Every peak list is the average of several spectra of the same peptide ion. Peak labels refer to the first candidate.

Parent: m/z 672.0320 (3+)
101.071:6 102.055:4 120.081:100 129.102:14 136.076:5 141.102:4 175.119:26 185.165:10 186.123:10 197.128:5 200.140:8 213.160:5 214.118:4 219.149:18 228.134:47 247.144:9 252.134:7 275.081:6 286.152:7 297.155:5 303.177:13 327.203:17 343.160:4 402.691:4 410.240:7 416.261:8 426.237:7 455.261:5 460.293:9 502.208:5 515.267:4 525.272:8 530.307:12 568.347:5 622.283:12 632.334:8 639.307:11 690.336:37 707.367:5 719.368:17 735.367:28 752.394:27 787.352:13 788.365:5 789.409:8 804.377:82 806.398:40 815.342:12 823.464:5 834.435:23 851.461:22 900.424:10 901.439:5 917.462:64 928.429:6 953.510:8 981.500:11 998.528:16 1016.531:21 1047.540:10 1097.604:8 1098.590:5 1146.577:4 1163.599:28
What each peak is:
175.119,y1
460.293,y4
632.334,y6
719.368,y7
806.398,y8
1047.540,y10
515.267,y10-H2O++
851.461,b8-NH3
101.071,Imm-Q
102.055,Imm-E
Peptide call: A(me3)IVQLEDGVQISSGDTLAR (0.90)
Cleavages seen: 6 of 18
Protein match: DNA-directed RNA polymerase subunit beta' (rpoC, P0A8T7)
Residues: 1105-1123
Species: Escherichia coli
Order taken from the database: A1-V9, Q10-I11, G14-D15, T16-A18

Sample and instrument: Organism of origin: Escherichia coli. The experiment used HCD for fragmentation.